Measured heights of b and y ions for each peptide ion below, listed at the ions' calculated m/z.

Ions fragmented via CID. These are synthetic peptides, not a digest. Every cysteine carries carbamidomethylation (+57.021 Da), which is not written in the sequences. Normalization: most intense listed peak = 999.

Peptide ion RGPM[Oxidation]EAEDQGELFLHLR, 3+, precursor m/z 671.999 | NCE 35
213.135=50 <y3²⁺>
214.130=10 <b2>
269.677=45 <y4²⁺>
288.203=196 <y2>
294.134=31 <b5²⁺>
311.183=14 <b3>
329.652=40 <b6²⁺>
343.211=139 <y5²⁺>
394.174=75 <b7²⁺>
399.753=145 <y6²⁺>
425.262=532 <y3>
451.687=102 <b8²⁺>
458.218=176 <b4>
464.274=95 <y7²⁺>
492.785=173 <y8²⁺>
515.717=138 <b9²⁺>
538.346=722 <y4>
544.227=248 <b10²⁺>
556.814=302 <y9²⁺>
587.261=257 <b5>
608.749=344 <b11²⁺>
614.328=332 <y10²⁺>
658.298=580 <b6>
685.414=999 <y5>
714.367=136 <y12²⁺>
738.825=221 <b13²⁺>
787.340=420 <b7>
795.367=145 <b14²⁺>
798.498=673 <y6>
852.406=50 <y14²⁺>
863.896=262 <b15²⁺>
900.933=174 <y15²⁺>
902.367=652 <b8>
920.438=349 <b16²⁺>
927.541=201 <y7>
929.444=322 <y16²⁺>
984.562=437 <y8>
1030.426=209 <b9>
1087.447=91 <b10>
1112.621=62 <y9>
1216.490=238 <b11>
1227.648=24 <y10>
1329.574=83 <b12>
1356.691=3 <y11>
1427.728=4 <y12>
1476.642=29 <b13>
1589.726=29 <b14>

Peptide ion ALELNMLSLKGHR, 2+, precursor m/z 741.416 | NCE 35
312.178=92 <y2>
314.171=136 <b3>
349.209=13 <y6²⁺>
369.199=540 <y3>
427.255=69 <b4>
471.271=47 <y8²⁺>
497.294=431 <y4>
528.293=174 <y9²⁺>
541.298=95 <b5>
557.320=13 <b10²⁺>
584.835=698 <y10²⁺>
610.378=377 <y5>
649.356=694 <y11²⁺>
654.361=93 <b12²⁺>
672.339=201 <b6>
697.410=999 <y6>
705.898=146 <y12²⁺>
785.423=80 <b7>
810.494=771 <y7>
872.455=77 <b8>
941.535=566 <y8>
985.539=73 <b9>
1055.578=671 <y9>
1113.634=36 <b10>
1168.662=169 <y10>
1170.655=92 <b11>
1297.704=88 <y11>
1307.714=255 <b12>

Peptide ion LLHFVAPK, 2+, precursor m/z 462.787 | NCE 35
147.113=11 <y1>
227.175=53 <b2>
244.166=80 <y2>
256.155=1 <b4²⁺>
281.173=1 <y5²⁺>
315.203=60 <y3>
349.703=999 <y6²⁺>
364.234=142 <b3>
389.734=10 <b7²⁺>
406.245=156 <y7²⁺>
414.271=57 <y4>
511.303=26 <b4>
561.340=259 <y5>
610.371=53 <b5>
681.408=117 <b6>
698.398=340 <y6>
778.461=12 <b7>
811.482=13 <y7>